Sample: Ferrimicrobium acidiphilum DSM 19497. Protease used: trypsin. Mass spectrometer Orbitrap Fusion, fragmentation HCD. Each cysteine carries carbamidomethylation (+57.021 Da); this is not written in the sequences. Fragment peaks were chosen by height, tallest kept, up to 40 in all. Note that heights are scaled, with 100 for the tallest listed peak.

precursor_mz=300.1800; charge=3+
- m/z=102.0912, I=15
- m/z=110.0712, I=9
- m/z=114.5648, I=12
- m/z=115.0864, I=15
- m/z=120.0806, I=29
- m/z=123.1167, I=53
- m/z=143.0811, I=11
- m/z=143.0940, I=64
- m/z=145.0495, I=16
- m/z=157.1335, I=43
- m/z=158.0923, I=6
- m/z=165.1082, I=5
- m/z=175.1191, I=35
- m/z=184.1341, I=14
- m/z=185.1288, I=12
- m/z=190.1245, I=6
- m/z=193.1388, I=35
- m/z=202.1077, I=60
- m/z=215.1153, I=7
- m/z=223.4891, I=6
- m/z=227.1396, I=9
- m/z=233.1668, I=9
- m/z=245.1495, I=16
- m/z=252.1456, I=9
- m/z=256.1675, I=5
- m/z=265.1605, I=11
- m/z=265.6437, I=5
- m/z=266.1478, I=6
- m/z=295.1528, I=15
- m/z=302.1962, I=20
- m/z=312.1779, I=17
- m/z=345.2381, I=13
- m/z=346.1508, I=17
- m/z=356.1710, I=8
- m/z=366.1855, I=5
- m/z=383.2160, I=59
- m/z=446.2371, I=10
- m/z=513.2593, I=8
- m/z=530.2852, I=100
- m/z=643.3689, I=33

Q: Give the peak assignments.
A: 175.12 = y1, 312.18 = y2, 383.22 = y3, 530.29 = y4, 265.64 = y4^2, 643.37 = y5, 185.13 = b2, 256.17 = b3, 158.09 = y1-17, 295.15 = y2-17, 366.19 = y3-17, 513.26 = y4-17, 157.13 = a2, 115.09 = AA-28 internal, 143.08 = AA internal, 356.17 = FAH internal, 110.07 = immonium H, 120.08 = immonium F

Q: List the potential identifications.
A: LAALFAHR
ID confidence: secure, 99%

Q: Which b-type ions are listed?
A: b2 and b3.